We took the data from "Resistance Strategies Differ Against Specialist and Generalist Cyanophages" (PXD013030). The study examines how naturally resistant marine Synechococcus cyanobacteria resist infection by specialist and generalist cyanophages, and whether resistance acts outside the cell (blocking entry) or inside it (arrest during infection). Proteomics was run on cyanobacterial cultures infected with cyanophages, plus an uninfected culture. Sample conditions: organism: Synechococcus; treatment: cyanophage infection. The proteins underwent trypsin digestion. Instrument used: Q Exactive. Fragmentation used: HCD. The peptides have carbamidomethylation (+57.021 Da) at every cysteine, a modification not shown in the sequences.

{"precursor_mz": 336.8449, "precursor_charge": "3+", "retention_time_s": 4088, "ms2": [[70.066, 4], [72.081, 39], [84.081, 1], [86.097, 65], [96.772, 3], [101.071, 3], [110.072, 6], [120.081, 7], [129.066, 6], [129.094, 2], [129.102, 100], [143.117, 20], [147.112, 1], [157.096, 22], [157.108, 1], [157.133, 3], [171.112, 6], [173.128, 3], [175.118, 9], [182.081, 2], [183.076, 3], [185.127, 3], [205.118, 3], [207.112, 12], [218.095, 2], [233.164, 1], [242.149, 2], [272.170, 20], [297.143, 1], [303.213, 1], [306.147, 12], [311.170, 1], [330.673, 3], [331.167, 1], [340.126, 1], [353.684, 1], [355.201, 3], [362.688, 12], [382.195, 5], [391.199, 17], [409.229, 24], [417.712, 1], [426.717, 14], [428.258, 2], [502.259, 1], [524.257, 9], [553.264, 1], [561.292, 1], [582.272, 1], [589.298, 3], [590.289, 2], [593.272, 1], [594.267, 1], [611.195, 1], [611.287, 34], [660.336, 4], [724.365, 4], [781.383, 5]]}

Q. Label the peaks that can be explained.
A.
| m/z | ion |
|---|---|
| 147.112 | y1 |
| 611.287 | y4 |
| 306.147 | y4(2+) |
| 724.365 | y5 |
| 362.688 | y5(2+) |
| 781.383 | y6 |
| 391.199 | y6(2+) |
| 426.717 | y7(2+) |
| 129.102 | y1-18 |
| 593.272 | y4-18 |
| 594.267 | y4-17 |
| 297.143 | y4-18(2+) |
| 353.684 | y5-18(2+) |
| 382.195 | y6-18(2+) |
| 417.712 | y7-18(2+) |
| 331.167 | p-17(3+) |
| 242.149 | int AGL |
| 84.081 | immonium K-17 |
| 86.097 | immonium L/I |

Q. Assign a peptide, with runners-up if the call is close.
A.
- RAGLDYWK	high

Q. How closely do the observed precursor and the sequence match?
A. theoretical_mz=336.8469; error=-5.9 ppm.

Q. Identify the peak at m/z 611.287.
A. Assignment for m/z 611.287: y4, i.e. the last 4 residues (DYWK), charge 1+.